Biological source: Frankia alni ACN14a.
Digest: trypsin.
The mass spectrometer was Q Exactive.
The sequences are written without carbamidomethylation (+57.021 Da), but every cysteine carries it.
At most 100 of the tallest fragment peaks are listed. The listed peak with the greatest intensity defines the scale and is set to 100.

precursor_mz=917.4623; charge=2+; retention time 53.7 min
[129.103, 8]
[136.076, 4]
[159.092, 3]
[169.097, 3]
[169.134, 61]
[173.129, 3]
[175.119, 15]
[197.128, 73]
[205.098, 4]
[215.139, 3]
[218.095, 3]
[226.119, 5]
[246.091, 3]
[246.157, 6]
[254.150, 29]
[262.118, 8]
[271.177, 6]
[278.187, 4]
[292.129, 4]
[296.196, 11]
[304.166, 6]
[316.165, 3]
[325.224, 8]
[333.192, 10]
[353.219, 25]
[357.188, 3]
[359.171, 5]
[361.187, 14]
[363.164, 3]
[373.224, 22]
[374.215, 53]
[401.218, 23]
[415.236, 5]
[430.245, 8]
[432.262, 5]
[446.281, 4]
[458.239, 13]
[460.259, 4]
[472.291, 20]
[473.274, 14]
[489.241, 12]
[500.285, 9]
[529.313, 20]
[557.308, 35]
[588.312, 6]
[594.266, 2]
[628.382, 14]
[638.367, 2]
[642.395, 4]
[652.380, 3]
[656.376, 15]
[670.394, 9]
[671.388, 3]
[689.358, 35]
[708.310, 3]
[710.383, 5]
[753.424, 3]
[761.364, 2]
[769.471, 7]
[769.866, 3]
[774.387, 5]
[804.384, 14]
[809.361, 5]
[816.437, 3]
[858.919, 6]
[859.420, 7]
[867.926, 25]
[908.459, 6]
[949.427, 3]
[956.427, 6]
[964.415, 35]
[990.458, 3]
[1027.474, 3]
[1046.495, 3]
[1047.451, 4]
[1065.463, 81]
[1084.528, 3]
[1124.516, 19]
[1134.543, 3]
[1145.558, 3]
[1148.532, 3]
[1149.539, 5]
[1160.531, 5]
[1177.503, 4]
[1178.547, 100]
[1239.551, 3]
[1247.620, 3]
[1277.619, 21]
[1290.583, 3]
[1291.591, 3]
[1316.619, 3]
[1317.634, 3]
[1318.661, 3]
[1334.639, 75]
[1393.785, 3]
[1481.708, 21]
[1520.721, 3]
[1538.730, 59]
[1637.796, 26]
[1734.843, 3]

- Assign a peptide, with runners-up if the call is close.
  VPVGFGVLTCDTVDQAR
Reliability: firm

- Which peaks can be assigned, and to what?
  {"169.134": "a2", "175.119": "y1", "197.128": "b2", "205.098": "internal-GF", "215.139": "internal-LT", "246.157": "y2", "254.150": "internal-PVG", "262.118": "internal-GFG", "278.187": "b3-H2O", "296.196": "b3", "304.166": "internal-VGF", "325.224": "a4", "353.219": "b4", "357.188": "y3-NH3", "361.187": "internal-VGFG", "374.215": "y3", "401.218": "internal-PVGF", "458.239": "internal-PVGFG", "472.291": "a5", "489.241": "y4", "500.285": "b5", "529.313": "a6", "557.308": "b6", "588.312": "y5", "628.382": "a7", "638.367": "b7-H2O", "656.376": "b7", "689.358": "y6", "769.866": "y14²⁺", "804.384": "y7", "858.919": "y16-H2O²⁺", "859.420": "y16-NH3²⁺", "867.926": "y16²⁺", "908.459": "p-H2O²⁺", "964.415": "y8", "1047.451": "y9-H2O", "1065.463": "y9", "1145.558": "b11", "1160.531": "y10-H2O", "1178.547": "y10", "1277.619": "y11", "1316.619": "y12-H2O", "1334.639": "y12", "1481.708": "y13", "1520.721": "y14-H2O", "1538.730": "y14", "1637.796": "y15", "1734.843": "y16"}
Another precursor seems to contribute: SIKTGDDDFGLMAYDPAFTNTASCR/3 at m/z 918.41, with y5 594.266, y6 708.310, y7 809.361, y8 956.427, y10 1124.516, b11 1149.539, y11 1239.551